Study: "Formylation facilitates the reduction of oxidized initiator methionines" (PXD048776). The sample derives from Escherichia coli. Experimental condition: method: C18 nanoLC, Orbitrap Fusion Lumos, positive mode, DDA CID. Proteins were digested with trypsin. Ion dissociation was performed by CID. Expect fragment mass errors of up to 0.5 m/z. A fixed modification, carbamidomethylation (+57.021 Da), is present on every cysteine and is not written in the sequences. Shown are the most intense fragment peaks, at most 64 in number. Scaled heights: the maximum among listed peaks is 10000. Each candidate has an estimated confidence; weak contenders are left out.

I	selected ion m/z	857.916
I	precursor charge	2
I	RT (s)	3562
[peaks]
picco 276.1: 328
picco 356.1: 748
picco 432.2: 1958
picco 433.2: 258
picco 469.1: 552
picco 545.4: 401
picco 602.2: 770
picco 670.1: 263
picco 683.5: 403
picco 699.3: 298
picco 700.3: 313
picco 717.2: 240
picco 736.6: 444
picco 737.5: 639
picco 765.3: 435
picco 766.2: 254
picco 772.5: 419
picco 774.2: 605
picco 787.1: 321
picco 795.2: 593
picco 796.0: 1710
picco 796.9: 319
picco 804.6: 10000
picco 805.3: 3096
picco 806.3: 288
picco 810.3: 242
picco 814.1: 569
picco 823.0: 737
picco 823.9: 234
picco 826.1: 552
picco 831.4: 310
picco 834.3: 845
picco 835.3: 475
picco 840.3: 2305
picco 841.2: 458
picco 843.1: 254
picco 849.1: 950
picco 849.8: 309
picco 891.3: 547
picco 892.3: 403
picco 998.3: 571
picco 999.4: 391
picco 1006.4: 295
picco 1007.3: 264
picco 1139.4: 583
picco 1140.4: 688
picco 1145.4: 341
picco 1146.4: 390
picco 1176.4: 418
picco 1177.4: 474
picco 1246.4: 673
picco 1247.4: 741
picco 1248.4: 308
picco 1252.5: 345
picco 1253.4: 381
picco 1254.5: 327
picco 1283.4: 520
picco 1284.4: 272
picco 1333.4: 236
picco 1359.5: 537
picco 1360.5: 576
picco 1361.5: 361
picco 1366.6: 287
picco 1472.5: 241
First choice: NQILTM[Dioxidation]GCYGIGVTR
Chance of being right: 90%
Modified residues: dioxidation on M6
Elemental formula: C71H119N21O24S2
Theoretical neutral mass: 1713.8178 Da
Observed mass: 1713.817 Da
Order not fixed by the main ion series: N1-I3, M6-C8, G12-V13, T14-R15
What each peak is: y4 432.2, parent-H2O²⁺ 849.1, y6 602.2, b3 356.1, y11 1246.4, y12+i 1360.5, b4 469.1, y12 1359.5, b11 1283.4, y7 765.3, y5 545.4, y10 1145.4, y2 276.1, b11+i 1284.4, y4+i 433.2, y7+i 766.2